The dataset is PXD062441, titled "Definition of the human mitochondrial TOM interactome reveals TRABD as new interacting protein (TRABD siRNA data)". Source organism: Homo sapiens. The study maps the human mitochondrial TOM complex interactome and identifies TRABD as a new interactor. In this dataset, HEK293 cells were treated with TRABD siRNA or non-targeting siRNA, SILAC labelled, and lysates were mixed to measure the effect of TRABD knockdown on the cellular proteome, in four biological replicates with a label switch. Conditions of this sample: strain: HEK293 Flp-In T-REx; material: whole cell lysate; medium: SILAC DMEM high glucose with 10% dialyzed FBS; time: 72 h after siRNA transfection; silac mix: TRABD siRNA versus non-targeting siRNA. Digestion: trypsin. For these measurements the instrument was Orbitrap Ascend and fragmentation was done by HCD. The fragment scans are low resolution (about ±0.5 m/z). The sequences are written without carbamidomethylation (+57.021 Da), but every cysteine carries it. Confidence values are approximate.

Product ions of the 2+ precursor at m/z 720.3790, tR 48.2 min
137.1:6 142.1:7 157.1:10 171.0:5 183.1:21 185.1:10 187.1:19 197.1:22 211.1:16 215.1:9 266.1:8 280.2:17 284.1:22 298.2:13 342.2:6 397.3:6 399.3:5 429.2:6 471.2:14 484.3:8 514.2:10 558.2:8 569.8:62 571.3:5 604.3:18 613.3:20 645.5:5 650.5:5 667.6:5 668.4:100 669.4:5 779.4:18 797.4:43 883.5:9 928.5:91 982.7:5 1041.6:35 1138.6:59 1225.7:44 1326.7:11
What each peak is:
mz,ion
668.4,y6
928.5,y8
569.8,y10^2+
1138.6,y10
1225.7,y11
797.4,y7
1041.6,y9
197.1,b2-H2O
284.1,b3-H2O or y2
613.3,y11^2+
187.1,a2
779.4,y7-H2O
604.3,y11-H2O^2+
1326.7,y12
215.1,b2
484.3,y4
266.1,y2-H2O
137.1,y1-H2O
397.3,y3
571.3,y5
650.5,y6-H2O
399.3,b4
669.4,y6 isotope
Suggested sequence: ITSPLMEPSSIEK(+8) - 0.99
Mods: a heavy SILAC label on K13; Precursor mass error: -2.4 ppm; Explained intensity: 79%; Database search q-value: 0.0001; From protein: Proteasome subunit alpha type-5 (PSMA5, P28066); Protein positions: 54-66; Organism: Homo sapiens; Measured neutral mass: 1438.743 Da; Order not shown by the fragments: I11-K13